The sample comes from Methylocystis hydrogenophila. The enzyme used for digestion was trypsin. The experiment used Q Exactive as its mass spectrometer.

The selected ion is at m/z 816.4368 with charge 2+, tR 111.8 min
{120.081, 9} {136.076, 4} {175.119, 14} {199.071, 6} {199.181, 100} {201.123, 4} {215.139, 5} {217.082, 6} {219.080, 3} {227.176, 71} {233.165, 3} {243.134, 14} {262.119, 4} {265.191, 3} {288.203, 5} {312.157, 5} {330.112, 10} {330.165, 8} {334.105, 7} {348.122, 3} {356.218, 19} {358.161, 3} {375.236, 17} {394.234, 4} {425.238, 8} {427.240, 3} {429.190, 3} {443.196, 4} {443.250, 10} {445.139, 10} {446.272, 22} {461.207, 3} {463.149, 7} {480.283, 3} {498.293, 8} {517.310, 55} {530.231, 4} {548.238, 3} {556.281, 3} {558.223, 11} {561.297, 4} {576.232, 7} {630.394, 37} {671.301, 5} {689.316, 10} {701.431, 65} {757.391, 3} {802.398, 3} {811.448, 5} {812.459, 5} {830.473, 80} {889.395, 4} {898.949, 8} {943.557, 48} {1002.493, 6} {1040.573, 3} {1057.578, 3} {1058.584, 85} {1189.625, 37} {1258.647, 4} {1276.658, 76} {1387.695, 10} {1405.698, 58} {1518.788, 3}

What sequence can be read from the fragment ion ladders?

For the precursor at m/z 816.4368 in charge state 2+, the neutral mass is 1630.859 Da.

y fragments, read from the C-terminus, starting with one water and one proton (19.018):
y1 175.119: +156.101 = R
y2 288.203: +113.084 = L/I
y3 375.236: +87.033 = S
y4 446.272: +71.036 = A
y5 517.310: +71.038 = A
y6 630.394: +113.084 = L/I
y7 701.431: +71.037 = A
y8 830.473: +129.042 = E
y9 943.557: +113.084 = L/I
y10 1058.584: +115.027 = D
y11 1189.625: +131.041 = M
y12 1276.658: +87.033 = S
y13 1405.698: +129.040 = E
y14 1518.788: +113.090 = L/I
From: last y ion; to: whole peptide (MH+); difference: 113.08 = L/I

Start at 1.007 (a proton) and follow the b series from the N-terminus:
b2 227.176: +226.169 = maybe L/I + L/I
b3 356.218: +129.042 = E
b4 443.250: +87.032 = S
b6 689.316: +246.066 = a gap (could be D + M, in either order)
b7 802.398: +113.082 = L/I

The matched sequence, LLESMDLEAIAASLR, has a theoretical mass of 1630.860 Da. The steps do not tell L from I, so the letters chosen there are not shown by the ladders.

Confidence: confident
Identified fragments: y1+ at 175.119, y2+ at 288.203, y3+ at 375.236, y4+ at 446.272, y5+ at 517.310, y6+ at 630.394, y7+ at 701.431, y8+ at 830.473, y9+ at 943.557, y10+ at 1058.584, y11+ at 1189.625, y12+ at 1276.658, y13+ at 1405.698, y14+ at 1518.788, b2+ at 227.176, b3+ at 356.218, b4+ at 443.250, b6+ at 689.316, b7+ at 802.398, y8-H2O+ at 812.459, y10-H2O+ at 1040.573, y12-H2O+ at 1258.647, y13-H2O+ at 1387.695, b4-H2O+ at 425.238, b5-H2O+ at 556.281, b6-H2O+ at 671.301, a2+ at 199.181, int ES-H2O at 199.071, int SL at 201.123, int LE-CO at 215.139, int ES at 217.082, int SM at 219.080, int LE at 243.134, int LES-H2O at 312.157, int ESM-H2O at 330.112, int LES at 330.165, int SMD at 334.105, int ESM at 348.122, int DLE at 358.161, int LESM at 461.207, int ESMD at 463.149
Apparently also in the isolation window: GFGFIQPDAGGQDVFVHISAVER/3 at m/z 816.08, with b3+ at 262.119, y5+ at 561.297, y7+ at 811.448, y9+ at 1057.578